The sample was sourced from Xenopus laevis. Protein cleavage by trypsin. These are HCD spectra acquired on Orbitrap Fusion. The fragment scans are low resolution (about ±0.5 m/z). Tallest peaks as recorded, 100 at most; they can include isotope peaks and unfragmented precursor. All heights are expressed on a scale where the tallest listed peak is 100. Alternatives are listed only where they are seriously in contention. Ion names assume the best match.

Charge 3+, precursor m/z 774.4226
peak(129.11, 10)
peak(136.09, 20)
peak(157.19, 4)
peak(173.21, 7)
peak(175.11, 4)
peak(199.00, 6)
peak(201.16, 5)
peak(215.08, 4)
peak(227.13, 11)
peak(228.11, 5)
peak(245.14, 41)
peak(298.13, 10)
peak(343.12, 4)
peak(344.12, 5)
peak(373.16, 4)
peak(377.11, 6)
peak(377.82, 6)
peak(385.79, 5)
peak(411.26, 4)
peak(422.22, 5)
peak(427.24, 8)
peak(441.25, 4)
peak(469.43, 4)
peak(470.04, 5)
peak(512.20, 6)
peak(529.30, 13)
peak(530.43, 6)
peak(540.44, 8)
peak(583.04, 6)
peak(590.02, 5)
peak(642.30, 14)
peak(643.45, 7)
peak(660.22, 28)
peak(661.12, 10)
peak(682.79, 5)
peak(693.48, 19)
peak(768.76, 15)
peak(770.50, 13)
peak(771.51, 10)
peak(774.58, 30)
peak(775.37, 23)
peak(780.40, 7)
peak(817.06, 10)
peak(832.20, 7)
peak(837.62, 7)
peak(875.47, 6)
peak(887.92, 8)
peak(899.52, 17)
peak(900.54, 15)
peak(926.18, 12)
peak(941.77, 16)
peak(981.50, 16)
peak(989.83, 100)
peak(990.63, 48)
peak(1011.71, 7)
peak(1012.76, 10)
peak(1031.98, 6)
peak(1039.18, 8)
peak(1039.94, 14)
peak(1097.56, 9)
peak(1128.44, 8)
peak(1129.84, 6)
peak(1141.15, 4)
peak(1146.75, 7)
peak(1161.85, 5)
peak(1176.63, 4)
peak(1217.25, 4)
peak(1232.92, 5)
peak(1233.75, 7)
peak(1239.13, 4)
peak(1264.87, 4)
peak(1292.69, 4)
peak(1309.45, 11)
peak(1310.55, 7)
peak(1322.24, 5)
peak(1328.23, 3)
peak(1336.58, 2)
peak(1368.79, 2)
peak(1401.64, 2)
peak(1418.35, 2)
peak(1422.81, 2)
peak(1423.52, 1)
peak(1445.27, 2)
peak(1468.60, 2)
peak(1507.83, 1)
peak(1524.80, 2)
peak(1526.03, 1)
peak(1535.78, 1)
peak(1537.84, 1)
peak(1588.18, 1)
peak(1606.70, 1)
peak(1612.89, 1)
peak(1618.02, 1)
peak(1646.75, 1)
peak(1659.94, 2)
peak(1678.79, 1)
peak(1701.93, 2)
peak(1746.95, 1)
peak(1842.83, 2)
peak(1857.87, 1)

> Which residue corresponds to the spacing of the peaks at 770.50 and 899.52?
Peak-to-peak difference 129.02; matches glutamate (E), residue mass 129.04.

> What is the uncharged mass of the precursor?
With 1.00728 as the proton mass, (m/z − 1.00728) × 3 = 2320.246 Da.

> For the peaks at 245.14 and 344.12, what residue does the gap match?
The distance between the peaks is 98.98, which fits the residue mass of valine (V), 99.07.

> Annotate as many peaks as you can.
y1-H2O	129.11
imm(Y)	136.09
b2-H2O	227.13
b2	245.14
b3	344.12
y6 2+	385.79
b4	441.25
y4	529.30
y5	642.30
y5 13C	643.45
y16 3+	660.22
y17 3+	693.48
precursor-H2O 3+	768.76
y6	770.50
b15-H2O 2+	887.92
y7	899.52
y16 2+	989.83
y8	1012.76
y17 2+	1039.18
b10-H2O	1128.44
b11	1309.45
b11 13C	1310.55

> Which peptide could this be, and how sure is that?
EDVPSERYLGYLEQLLRLK, probability 0.99

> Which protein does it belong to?
Alpha-S1-casein (CSN1S1, P02662, Bos taurus), residues 99 to 117.